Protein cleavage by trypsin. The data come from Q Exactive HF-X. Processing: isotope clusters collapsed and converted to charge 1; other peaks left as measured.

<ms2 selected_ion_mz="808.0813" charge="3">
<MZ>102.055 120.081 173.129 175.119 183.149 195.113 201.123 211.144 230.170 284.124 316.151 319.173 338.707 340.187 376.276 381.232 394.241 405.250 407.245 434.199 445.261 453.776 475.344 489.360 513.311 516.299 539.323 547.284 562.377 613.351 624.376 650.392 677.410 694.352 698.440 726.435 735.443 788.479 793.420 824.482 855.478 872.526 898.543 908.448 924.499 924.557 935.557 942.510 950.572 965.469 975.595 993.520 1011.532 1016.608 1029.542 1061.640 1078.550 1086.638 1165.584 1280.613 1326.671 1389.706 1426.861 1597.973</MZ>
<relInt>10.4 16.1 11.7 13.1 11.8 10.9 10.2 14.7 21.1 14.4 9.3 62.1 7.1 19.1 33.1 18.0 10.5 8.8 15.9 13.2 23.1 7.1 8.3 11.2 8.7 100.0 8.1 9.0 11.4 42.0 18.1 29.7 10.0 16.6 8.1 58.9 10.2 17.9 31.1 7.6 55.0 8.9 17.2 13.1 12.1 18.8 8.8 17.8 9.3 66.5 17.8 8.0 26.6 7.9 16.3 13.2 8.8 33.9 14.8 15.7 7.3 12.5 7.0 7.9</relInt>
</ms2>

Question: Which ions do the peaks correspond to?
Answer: 175.12 y1 +R, 319.17 y3 +SG, 434.20 y4 +D, 547.28 y5 +L, 694.35 y6 +F, 793.42 y7 +V, 908.45 y8 +D, 965.47 y9 +G, 1078.55 y10 +L, 1165.58 y11 +S, 1280.61 y12 +D, 445.26 b2 +(+229.16)-SQ, 516.30 b3 +A, 613.35 b4 +P, 726.44 b5 +L, 855.48 b6 +E, 942.51 b7 +S, 1029.54 b8 +S, 924.50 b7-H2O, 1011.53 b8-H2O, 1326.67 b11-H2O, 698.44 a5, 173.13 int(SL-CO), 183.15 int(PL-CO), 201.12 int(SL), 211.14 int(PL), 316.15 int(SLD), 340.19 int(PLE), 102.06 imm. E, 120.08 imm. F, 230.17 cleaved tag

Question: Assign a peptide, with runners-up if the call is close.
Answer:
1) (+229.16)-SQAPLESSLDSLGDVFLDSGR (confidence 99%)

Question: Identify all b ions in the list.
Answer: b2, b3, b4, b5, b6, b7 and b8.

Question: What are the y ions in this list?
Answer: y1, y3, y4, y5, y6, y7, y8, y9, y10, y11 and y12.

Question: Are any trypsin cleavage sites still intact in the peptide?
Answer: No.